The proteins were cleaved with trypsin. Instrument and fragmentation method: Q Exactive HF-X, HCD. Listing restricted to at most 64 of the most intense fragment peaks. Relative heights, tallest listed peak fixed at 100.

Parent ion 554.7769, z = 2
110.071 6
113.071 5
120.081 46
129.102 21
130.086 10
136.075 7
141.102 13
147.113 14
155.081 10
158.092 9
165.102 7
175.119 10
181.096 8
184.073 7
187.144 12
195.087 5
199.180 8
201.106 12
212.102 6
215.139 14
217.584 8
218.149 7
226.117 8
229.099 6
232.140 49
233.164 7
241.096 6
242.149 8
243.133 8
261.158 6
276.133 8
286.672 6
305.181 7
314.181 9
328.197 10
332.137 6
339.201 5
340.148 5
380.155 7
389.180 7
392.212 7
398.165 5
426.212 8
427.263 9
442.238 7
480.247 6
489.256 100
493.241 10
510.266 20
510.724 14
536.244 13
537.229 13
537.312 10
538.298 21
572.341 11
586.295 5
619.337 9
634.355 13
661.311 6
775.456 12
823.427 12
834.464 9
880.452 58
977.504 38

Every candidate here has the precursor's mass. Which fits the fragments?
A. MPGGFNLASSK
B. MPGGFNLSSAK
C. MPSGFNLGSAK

Candidate B: MPGGFNLSSAK. b and y ions that find a matching peak: 8 for A, 10 for B and 7 for C.

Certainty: confident, 99%
Marked peaks:
y1 147.11
y2 218.15
y3 305.18
y4 392.21
y6 619.34
y8 823.43
y9 880.45
y10 977.50
y10^2 489.26
b2 229.10
y1-H2O 129.10
y1-NH3 130.09
y10-H2O^2 480.25
a2 201.11
internal PG 155.08
internal PGG 212.10
internal PGGFNL 586.30
imm F 120.08